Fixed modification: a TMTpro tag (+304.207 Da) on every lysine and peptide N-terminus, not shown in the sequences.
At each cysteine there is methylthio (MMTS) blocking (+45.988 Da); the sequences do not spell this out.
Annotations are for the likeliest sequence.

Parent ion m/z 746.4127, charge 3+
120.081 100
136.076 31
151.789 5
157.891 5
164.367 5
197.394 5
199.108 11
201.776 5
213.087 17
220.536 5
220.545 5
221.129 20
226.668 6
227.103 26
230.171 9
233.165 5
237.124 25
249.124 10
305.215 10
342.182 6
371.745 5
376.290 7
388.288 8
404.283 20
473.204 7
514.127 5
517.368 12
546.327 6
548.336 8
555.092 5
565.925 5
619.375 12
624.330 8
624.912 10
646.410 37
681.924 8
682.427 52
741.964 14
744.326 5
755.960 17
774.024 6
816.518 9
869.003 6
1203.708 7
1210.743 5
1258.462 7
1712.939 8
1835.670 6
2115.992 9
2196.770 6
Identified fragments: 120.081 Imm-F | 136.076 Imm-Y | 199.108 PE-CO internal | 221.129 TF-CO internal | 227.103 PE internal | 237.124 y2 | 249.124 TF internal | 305.215 cleaved tag | 376.290 a1 | 404.283 b1 | 517.368 b2 | 548.336 KD internal | 619.375 AKD internal | 624.912 b6^2+ | 646.410 b3 | 682.427 b7^2+ | 755.960 b8^2+ | 816.518 b5 | 869.003 b10^2+
Best candidate: VLEVAKDFPEYTFA (99%)
Molecular formula: C94[13C]14H163N17[15N]4O29; Theoretical neutral mass: 2236.2277 Da; Precursor error: -5.1 ppm; Matched intensity: 67%; Bond coverage: 9 of 13; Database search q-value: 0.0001; Protein match: Protein disulfide-isomerase A4 (PDIA4, P13667); Residues: 438-451; Species: Homo sapiens; Termini: one end was not made by the enzyme; Order not fixed by the main ion series: V4-A5, P9-E10, Y11-T12, F13-A14

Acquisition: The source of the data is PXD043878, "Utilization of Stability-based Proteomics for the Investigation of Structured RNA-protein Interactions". The sample under study is from Homo sapiens. Experimental condition: strain: LNCaP; material: nuclear lysate. Digestion: trypsin. Fragmentation: HCD; instrument: Orbitrap Exploris 480.